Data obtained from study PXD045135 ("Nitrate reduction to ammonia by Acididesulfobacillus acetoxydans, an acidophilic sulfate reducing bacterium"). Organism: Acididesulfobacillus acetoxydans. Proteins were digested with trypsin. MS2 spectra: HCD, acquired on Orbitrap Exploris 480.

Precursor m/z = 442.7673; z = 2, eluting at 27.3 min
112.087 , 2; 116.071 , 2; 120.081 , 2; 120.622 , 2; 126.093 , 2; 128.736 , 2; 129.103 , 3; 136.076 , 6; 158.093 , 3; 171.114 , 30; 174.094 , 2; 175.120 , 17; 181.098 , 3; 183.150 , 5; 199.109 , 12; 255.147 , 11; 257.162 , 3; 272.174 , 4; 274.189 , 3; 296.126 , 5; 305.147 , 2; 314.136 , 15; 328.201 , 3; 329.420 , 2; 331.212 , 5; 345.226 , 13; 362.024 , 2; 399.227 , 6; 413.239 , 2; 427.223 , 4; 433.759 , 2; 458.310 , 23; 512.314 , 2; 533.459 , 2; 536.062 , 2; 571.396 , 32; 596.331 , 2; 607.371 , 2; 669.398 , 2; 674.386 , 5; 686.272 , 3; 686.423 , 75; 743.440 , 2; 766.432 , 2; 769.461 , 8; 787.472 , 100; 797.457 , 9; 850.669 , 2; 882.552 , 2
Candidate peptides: {"PTDLLAVR": 0.99}
Modified residues: none
Monoisotopic mass: 883.5127 Da
Error: +8.3 ppm
Share of listed intensity explained: 81%
Backbone bonds with an ion: 7 of 7
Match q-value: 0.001
From protein: Non-specific lipid-transfer protein (DEACI_1605, A0A8S0WFD8)
Organism: Acididesulfobacillus acetoxydans
Specificity: one end was not made by the enzyme
Order not shown by the fragments: none
Interpreted peaks: [(112.09, "imm R-NH3"), (158.09, "y1-NH3"), (171.11, "a2"), (175.12, "y1"), (181.10, "b2-H2O"), (199.11, "b2"), (257.16, "y2-NH3"), (274.19, "y2"), (296.13, "b3-H2O"), (314.14, "b3"), (328.20, "y3-NH3"), (345.23, "y3"), (399.23, "a4"), (413.24, "internal-DLLA"), (427.22, "b4"), (433.76, "precursor-H2O++"), (458.31, "y4"), (571.40, "y5"), (669.40, "y6-NH3"), (686.42, "y6"), (769.46, "y7-H2O"), (787.47, "y7")]